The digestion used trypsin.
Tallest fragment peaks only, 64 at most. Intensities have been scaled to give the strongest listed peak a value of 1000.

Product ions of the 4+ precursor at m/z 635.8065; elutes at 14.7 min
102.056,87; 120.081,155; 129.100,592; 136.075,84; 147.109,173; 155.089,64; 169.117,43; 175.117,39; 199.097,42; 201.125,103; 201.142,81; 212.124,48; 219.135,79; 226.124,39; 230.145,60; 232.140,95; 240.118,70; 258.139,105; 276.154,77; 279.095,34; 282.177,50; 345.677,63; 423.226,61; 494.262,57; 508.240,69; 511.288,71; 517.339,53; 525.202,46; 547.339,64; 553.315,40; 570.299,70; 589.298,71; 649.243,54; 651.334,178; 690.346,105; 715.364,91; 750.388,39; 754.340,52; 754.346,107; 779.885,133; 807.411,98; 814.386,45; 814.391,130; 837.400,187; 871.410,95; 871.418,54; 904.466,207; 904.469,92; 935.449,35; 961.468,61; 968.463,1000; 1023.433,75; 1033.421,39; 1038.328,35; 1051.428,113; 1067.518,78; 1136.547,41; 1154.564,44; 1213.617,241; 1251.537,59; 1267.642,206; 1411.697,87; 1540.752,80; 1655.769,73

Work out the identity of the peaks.
276.15 -> y2, 423.23 -> y3, 494.26 -> y4, 961.47 -> y8, 651.33 -> y11^2, 715.36 -> y12^2, 779.89 -> y13^2, 837.40 -> y14^2, 508.24 -> b4, 754.35 -> b6, 1411.70 -> y12-H2O, 1540.75 -> y13-H2O, 1655.77 -> y14-H2O, 589.30 -> b5-H2O, 690.35 -> b6-CH4SO, 525.20 -> int(YDVM[+15.9949]), 102.06 -> immonium E, 120.08 -> immonium F, 136.08 -> immonium Y

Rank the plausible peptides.
TKYDVM[+15.9949]IDEQSPRPNQQAFEK, very high